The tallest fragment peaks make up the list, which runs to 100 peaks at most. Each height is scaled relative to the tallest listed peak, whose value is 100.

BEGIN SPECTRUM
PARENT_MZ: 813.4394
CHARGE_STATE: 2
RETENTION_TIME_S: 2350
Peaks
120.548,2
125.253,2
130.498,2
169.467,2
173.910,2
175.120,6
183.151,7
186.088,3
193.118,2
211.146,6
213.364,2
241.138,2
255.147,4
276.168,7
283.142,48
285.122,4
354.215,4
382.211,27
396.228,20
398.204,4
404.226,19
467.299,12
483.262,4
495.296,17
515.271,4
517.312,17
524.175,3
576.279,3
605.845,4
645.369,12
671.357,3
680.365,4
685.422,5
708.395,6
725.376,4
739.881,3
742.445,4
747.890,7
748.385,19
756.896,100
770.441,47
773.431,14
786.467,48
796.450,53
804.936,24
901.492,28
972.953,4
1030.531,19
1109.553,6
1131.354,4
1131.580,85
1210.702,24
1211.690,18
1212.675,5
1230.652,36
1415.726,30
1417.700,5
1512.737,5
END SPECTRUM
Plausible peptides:
- IPGQVTEQQQLQTR	0.99
Formula: C68H116N22O24
Calculated monoisotopic mass: 1624.8533 Da
Intensity explained: 67%
Bonds covered: 12 of 13
From protein: Sialidase-2 (NEU2, Q9Y3R4)
Species: Homo sapiens
Residues whose order the peaks leave open: G3-Q4
Ion assignments: y1 175.120 | y2 276.168 | y3 404.226 | y4 517.312 | y5 645.369 | y6 773.431 | y7 901.492 | y8 1030.531 | y9 1131.580 | y10 1230.652 | y12 1415.726 | y13^2 756.896 | b2 211.146 | b4 396.228 | b5 495.296 | b7 725.376 | b10 1109.553 | y13-H2O^2 747.890 | y13-NH3^2 748.385 | a2 183.151 | a5 467.299 | p-NH3^2 804.936 | GQ internal 186.088 | PGQ internal 283.142 | PGQV internal 382.211 | PGQVT internal 483.262

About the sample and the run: The sample was obtained from Homo sapiens. Fragmentation = HCD.